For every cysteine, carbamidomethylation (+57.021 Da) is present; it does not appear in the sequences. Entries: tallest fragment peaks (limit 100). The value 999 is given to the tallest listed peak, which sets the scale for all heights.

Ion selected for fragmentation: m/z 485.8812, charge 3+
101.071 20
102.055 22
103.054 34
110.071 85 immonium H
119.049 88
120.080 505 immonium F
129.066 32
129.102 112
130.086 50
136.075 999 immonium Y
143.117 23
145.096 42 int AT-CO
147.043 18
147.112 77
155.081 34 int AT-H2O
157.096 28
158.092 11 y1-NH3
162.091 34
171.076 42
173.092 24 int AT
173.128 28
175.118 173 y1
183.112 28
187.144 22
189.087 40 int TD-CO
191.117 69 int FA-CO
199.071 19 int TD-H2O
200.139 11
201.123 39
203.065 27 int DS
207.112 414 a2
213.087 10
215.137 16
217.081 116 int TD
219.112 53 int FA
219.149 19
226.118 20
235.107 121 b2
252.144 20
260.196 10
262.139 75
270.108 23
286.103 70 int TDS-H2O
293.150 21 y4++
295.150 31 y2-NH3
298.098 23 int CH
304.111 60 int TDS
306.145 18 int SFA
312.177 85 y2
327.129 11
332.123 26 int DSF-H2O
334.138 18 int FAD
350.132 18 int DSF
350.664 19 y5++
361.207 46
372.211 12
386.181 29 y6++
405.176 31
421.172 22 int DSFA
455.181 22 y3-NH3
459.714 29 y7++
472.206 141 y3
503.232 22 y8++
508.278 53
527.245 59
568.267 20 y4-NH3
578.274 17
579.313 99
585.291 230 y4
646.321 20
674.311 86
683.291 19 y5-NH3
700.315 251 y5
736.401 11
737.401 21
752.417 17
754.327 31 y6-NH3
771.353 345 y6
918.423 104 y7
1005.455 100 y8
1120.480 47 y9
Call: YATDSFADLCHR
Posterior probability: 0.99
Formula: C62H90N18O21S | Calculated monoisotopic mass: 1454.6249 Da | Precursor mass error: -2.1 ppm | Protein: COP9 signalosome complex subunit 3 (MEDL_18929, A0A8S3R702) | Location: 331-342 | Organism: Mytilus edulis | Precursor neutral mass: 1454.622 Da

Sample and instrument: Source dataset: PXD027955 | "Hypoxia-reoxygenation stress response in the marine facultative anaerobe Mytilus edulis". The biological material was derived from Mytilus edulis. The sample: material: digestive gland mitochondria; extract: phosphoprotein enrichment; treatment: hypoxia-reoxygenation (10 min anoxia, 15 min reoxygenation). The proteins had been digested by trypsin. What were the spectra measured on? Q Exactive.